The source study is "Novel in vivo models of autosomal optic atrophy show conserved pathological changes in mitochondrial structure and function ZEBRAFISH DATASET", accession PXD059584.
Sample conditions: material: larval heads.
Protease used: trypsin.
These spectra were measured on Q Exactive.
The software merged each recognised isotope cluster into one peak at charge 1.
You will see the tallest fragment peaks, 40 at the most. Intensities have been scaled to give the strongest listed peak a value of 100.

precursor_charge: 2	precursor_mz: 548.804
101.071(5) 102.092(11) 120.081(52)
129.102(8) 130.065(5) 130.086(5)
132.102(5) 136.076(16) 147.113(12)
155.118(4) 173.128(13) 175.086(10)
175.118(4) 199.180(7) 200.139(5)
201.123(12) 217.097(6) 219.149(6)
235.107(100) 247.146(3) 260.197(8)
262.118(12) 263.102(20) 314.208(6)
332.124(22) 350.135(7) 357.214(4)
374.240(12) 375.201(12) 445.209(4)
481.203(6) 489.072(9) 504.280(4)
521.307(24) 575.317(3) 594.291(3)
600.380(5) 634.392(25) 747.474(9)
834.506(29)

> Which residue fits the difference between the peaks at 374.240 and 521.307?
A gap of 147.067 fits phenylalanine (F), residue mass 147.068.

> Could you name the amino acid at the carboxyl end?
Residue: lysine (K).

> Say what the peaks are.
- y1, 147.11
- y2, 260.20
- y3, 374.24
- y4, 521.31
- y5, 634.39
- y6, 747.47
- y7, 834.51
- b2, 263.10
- b3, 350.14
- y1-H2O, 129.10
- y1-NH3, 130.09
- y3-NH3, 357.21
- y4-NH3, 504.28
- b3-H2O, 332.12
- b4-H2O, 445.21
- a2, 235.11
- int SL-CO, 173.13
- int SL, 201.12
- int FN, 262.12
- int SLI, 314.21
- int IFN, 375.20
- imm F, 120.08

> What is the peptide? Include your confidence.
* DFSLIFNIK, almost certain, 99%

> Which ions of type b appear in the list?
b2 and b3.

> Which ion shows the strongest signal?
Assignment for m/z 235.107: a2, i.e. the first 2 residues (DF), charge 1+, minus CO.